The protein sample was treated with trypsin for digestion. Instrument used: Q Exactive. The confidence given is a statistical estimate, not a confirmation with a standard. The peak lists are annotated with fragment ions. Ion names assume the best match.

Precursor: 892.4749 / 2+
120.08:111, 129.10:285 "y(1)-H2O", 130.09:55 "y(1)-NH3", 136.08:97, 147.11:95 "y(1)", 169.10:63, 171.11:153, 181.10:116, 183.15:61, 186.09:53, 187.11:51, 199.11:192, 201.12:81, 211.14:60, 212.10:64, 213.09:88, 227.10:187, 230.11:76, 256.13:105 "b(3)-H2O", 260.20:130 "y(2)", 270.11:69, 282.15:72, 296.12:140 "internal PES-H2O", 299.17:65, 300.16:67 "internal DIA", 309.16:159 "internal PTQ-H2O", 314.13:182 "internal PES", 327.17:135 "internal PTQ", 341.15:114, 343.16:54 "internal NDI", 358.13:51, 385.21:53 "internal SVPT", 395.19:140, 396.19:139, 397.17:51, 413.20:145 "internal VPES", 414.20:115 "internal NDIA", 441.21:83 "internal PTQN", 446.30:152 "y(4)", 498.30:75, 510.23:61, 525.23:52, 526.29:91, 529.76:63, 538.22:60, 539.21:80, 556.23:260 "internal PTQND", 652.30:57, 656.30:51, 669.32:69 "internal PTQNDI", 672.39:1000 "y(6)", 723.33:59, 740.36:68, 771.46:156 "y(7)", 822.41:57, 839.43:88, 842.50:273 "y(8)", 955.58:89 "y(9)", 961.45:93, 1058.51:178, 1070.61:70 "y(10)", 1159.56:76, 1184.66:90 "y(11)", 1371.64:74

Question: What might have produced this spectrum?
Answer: SSVPTQNDIAVPESVLK
Posterior probability: 0.98